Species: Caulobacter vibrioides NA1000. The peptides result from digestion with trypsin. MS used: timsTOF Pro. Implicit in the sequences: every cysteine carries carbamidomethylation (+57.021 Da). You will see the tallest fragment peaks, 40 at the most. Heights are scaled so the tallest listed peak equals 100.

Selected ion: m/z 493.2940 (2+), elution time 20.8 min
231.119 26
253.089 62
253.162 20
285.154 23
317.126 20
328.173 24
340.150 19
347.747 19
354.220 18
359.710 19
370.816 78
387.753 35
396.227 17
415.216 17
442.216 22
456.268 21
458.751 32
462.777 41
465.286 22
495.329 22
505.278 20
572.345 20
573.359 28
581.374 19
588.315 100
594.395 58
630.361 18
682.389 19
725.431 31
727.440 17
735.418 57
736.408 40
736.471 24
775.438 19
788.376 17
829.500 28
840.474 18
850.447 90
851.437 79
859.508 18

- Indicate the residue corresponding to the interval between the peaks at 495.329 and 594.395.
  For a gap of 99.066, the match is valine (V), with residue mass 99.068.

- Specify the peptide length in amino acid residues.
  9 residues in total.

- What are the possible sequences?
  GVLKPVMNK (confident, 98%)

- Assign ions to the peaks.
  588.315 [y5] | 829.500 [y7 +LK] | 495.329 [b5] | 594.395 [b6 +V] | 725.431 [b7 +M] | 456.268 [y8-NH3++] | 354.220 [b7-H2O++]

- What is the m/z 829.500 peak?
  m/z 829.500 is assigned as y7, that is, the last 7 residues (LKPVMNK), charge 1+.

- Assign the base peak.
  What appears at m/z 588.315 is y5, namely the last 5 residues (PVMNK), charge 1+.